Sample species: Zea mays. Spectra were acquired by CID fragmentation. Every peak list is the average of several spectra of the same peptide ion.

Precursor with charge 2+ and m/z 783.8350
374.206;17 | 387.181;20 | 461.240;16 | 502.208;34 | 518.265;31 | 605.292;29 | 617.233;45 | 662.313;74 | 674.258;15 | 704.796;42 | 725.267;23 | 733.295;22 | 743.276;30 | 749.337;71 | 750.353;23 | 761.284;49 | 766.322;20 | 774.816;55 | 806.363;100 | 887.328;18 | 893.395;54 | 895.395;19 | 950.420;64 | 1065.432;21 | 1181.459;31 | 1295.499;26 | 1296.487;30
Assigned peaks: y4 = 374.206, b4 = 387.181, y5 = 461.240, b5 = 502.208, y6 = 518.265, y7 = 605.292, b6 = 617.233, y8 = 662.313, b7 = 674.258, y16 2+ = 704.796, a8 = 733.295, b8-H2O = 743.276, y9 = 749.337, y9 M+1 = 750.353, b8 = 761.284, parent-H2O 2+ = 774.816, y10 = 806.363, b10-H2O = 887.328, y11 = 893.395, y12 = 950.420, y13 = 1065.432, y15 = 1295.499, y15 M+1 = 1296.487
Sequences that fit:
1. ASLDDDGSGSGSGSGAAR - near certain, 99%
Elemental formula: C58H95N21O30
Backbone bonds with an ion: 13 of 17
Stretches of unproven order: A1-S2, G15-R18